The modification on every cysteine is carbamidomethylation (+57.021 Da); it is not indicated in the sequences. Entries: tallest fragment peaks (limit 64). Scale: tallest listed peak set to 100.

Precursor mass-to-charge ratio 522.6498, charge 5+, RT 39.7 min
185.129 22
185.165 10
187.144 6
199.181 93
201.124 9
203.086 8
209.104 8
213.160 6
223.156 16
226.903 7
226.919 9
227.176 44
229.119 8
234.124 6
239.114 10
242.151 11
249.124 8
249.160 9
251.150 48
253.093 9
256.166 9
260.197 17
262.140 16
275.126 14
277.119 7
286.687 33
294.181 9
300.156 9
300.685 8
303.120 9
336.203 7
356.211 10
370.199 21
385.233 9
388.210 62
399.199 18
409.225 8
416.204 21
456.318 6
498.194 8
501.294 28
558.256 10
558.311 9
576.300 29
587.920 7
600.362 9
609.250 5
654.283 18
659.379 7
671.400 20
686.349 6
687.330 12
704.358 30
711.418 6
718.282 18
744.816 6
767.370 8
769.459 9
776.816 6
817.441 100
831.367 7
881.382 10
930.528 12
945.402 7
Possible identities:
  IHHLVAIAMAHEM(+15.99)GHNLGM(+15.99)DHDK, probability 80%
  IHHLVAIAM(+15.99)AHEMGHNLGM(+15.99)DHDK, probability 15%
Localization is not certain.
Observed mass: 2608.213 Da
Identified fragments for the first candidate: a2 = 223.156, b2 = 251.150, AIA internal = 256.166, y2 = 262.140, b5^2+ = 300.685, b6^2+ = 336.203, b3-H2O = 370.199, b3 = 388.210, y3 = 399.199, b4 = 501.294, b5 = 600.362, y16^3+ = 609.250, y6-CH4SO = 654.283, b6 = 671.400, y6 = 718.282, y13-CH4SO^2+ = 744.816, y7-CH4SO = 767.370, y13^2+ = 776.816, y7 = 831.367, y8 = 945.402

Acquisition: The digestion used trypsin. Fragmentation by HCD; spectra measured on Orbitrap Exploris 480.